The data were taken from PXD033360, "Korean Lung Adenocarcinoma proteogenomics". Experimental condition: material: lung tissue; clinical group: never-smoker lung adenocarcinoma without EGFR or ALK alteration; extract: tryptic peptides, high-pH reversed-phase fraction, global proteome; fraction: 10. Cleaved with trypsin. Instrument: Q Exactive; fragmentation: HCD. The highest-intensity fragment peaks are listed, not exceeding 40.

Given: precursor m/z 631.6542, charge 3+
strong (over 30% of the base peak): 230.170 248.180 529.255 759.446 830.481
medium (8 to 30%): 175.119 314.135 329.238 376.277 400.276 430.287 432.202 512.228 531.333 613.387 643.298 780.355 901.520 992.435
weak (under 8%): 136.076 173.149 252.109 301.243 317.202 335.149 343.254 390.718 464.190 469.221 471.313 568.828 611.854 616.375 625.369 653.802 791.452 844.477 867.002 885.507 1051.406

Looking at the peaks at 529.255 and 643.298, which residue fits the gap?
A difference of 114.043 is observed; it matches asparagine (N), residue mass 114.043.

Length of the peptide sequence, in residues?
Residue count: 15.

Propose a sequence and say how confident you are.
(+229.16)-SLTLDAAPDHNPPC(+57.02)R
Match confidence: very high
Could also be: none found

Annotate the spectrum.
175.119 y1; 335.149 y2; 432.202 y3; 529.255 y4; 643.298 y5; 780.355 y6; 992.435 y8; 317.202 b1; 430.287 b2; 531.333 b3; 759.446 b5; 830.481 b6; 901.520 b7; 512.228 y4-NH3; 252.109 internal HN; 464.190 internal PDHN; 230.170 intact tag

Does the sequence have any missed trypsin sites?
No missed sites.

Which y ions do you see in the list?
y1, y2, y3, y4, y5, y6 and y8.